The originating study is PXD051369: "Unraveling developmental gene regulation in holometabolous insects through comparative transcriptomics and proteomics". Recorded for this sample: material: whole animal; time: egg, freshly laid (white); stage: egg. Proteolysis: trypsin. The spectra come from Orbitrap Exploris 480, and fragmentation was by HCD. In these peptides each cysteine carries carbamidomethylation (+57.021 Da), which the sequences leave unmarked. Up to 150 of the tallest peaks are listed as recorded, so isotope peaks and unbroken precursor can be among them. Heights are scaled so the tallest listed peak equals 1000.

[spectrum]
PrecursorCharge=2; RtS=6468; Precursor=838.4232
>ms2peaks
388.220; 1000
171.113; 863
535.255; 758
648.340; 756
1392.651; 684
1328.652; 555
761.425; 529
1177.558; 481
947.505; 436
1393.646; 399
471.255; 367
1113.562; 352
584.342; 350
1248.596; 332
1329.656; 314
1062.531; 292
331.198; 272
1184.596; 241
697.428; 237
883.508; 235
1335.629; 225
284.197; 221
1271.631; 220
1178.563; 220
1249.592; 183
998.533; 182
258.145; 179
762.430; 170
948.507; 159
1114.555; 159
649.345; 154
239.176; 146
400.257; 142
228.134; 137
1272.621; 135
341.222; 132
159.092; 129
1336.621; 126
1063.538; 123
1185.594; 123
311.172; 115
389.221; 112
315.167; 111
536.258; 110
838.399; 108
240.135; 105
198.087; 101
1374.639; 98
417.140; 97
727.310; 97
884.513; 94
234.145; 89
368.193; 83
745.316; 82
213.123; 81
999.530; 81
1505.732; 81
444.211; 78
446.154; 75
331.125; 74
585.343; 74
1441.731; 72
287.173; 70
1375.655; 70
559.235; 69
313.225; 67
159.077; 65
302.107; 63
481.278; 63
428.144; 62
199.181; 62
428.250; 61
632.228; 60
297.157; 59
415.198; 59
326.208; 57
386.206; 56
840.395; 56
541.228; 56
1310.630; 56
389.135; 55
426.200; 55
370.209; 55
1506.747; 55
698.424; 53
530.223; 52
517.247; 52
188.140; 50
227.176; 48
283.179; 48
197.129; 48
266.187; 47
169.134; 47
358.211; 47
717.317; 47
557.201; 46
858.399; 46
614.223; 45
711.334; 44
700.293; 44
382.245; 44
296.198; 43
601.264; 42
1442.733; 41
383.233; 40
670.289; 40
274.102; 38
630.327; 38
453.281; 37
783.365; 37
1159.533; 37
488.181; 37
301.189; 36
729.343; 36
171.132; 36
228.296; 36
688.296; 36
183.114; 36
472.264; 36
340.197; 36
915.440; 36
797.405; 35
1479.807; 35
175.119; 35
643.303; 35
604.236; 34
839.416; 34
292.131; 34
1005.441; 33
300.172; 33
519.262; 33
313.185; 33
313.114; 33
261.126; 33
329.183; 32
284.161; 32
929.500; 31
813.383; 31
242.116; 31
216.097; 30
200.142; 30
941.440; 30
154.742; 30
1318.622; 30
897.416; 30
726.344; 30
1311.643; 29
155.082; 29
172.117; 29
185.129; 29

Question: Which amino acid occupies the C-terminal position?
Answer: Lysine, K.

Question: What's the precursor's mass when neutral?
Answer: A neutral mass of 1674.832 Da follows from (m/z − 1.00728) × 2.

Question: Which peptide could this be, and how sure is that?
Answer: GLLGSADDWLLM(ox)GPSK (confident, 99%)

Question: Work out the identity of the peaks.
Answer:
internal-GP	155.082
internal-SA	159.077
imm(W)	159.092
b2	171.113
b2 M+1	172.117
internal-GSA-H2O	198.087
internal-LL-CO	199.181
internal-GSA	216.097
internal-LL	227.176
y2	234.145
internal-LGS-H2O	240.135
internal-GPS	242.116
internal-LGS	258.145
internal-LM(ox)	261.126
b3-H2O	266.187
internal-SAD	274.102
b3	284.197
internal-WL	300.172
y3-H2O	313.185
a4	313.225
internal-LGSA	329.183
internal-GSAD	331.125
y3	331.198
b4	341.222
y4-H2O	370.209
y4	388.220
y4 M+1	389.221
a5	400.257
internal-DWL	415.198
internal-DDW	417.140
b5	428.250
y5-CH4SO	471.255
b6-H2O	481.278
internal-ADDW	488.181
y5-H2O	517.247
internal-DDWL	530.223
y5	535.255
y5 M+1	536.258
y6-CH4SO	584.342
y6-CH4SO M+1	585.343
y6-H2O	630.327
y6	648.340
y6 M+1	649.345
y7-CH4SO	697.428
b8-H2O	711.334
b8	729.343
y7	761.425
y7 M+1	762.430
y8-CH4SO	883.508
y8-CH4SO M+1	884.513
b9-H2O	897.416
y8-H2O	929.500
y8	947.505
y8 M+1	948.507
y9-CH4SO	998.533
y9-CH4SO M+1	999.530
y9	1062.531
y9 M+1	1063.538
y10-CH4SO	1113.562
y10	1177.558
y10 M+1	1178.563
y11-CH4SO	1184.596
y11-CH4SO M+1	1185.594
y11	1248.596
y11 M+1	1249.592
y12-CH4SO	1271.631
y13-CH4SO	1328.652
y13-CH4SO M+1	1329.656
y12	1335.629
y12 M+1	1336.621
y13-H2O	1374.639
y13-H2O M+1	1375.655
y13	1392.651
y13 M+1	1393.646
y14-CH4SO	1441.731
y14-CH4SO M+1	1442.733
y14	1505.732
y14 M+1	1506.747

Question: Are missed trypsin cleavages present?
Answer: No missed cleavages.

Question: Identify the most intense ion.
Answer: Peak m/z 388.220 -> y4: the last 4 residues (GPSK), charge 1+.

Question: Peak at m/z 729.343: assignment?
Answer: The ion b8 accounts for m/z 729.343: the first 8 residues (GLLGSADD), charge 1+.